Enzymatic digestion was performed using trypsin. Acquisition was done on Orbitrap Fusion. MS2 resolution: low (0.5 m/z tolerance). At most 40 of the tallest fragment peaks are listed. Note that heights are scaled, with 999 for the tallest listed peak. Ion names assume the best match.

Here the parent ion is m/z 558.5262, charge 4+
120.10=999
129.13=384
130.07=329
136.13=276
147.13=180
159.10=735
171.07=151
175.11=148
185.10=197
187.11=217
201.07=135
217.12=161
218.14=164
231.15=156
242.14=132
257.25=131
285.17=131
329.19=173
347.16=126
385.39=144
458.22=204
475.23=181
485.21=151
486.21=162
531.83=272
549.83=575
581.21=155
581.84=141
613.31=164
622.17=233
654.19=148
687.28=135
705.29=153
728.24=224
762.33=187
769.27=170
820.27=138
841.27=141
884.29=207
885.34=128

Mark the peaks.
147.13,y1
218.14,y2
347.16,y3
475.23,y4
622.17,y5
769.27,y6
884.29,y7
257.25,b2
531.83,b9++
581.21,b10++
201.07,y2-NH3
458.22,y4-NH3
129.13,b2++ or y1-H2O
120.10,imm F
159.10,imm W
885.34,y7 iso1

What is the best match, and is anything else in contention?
KKPSPFTFEVWDFM(ox)QEAK, 99%

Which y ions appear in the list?
y1, y2, y3, y4, y5, y6 and y7.

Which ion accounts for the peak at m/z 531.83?
Ion b9++ is the peak at m/z 531.83: the first 9 residues (KKPSPFTFE), charge 2+.

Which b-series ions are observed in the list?
b2, b9 and b10.

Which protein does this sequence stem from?
Regulatory protein zeste (apt-RB, D3DMD0, Drosophila melanogaster), residues 188 to 205 (shared; other genes: 1).